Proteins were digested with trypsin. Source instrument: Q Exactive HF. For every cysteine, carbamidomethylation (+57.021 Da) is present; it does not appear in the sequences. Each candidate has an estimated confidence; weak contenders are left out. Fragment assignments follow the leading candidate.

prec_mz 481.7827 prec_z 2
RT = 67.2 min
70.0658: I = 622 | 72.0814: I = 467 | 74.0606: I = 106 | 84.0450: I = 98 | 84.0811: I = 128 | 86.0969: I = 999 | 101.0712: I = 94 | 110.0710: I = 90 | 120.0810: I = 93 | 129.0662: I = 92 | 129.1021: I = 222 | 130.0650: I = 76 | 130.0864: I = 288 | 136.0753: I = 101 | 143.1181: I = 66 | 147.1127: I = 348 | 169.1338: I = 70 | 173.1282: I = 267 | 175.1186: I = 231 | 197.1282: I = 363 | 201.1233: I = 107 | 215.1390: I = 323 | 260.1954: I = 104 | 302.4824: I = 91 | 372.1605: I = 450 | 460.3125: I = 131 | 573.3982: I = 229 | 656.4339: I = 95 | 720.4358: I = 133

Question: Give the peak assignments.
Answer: 147.1127: y1 +K, 260.1954: y2 +L, 460.3125: y4 +SL, 573.3982: y5 +L, 720.4358: y6 +M(+15.99), 129.1021: y1-H2O, 130.0864: y1-NH3, 656.4339: y6-CH4SO, 372.1605: b3-H2O, 215.1390: a2, 173.1282: int LS-CO, 201.1233: int LS, 84.0450: immonium E-H2O, 84.0811: immonium K-NH3, 86.0969: immonium L/I

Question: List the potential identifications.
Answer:
1. EIM(+15.99)LSLLK | 99%

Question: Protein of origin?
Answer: Pyruvate dehydrogenase E1 component (RSA3_13260, A0A147F5E6, Microbacterium testaceum), residues 42 to 49 (not unique: other genes encoding it, 5).

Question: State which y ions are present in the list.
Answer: y1, y2, y4, y5 and y6.

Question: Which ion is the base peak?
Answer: m/z 86.0969 represents immonium L/I, namely the immonium ion of leucine or isoleucine.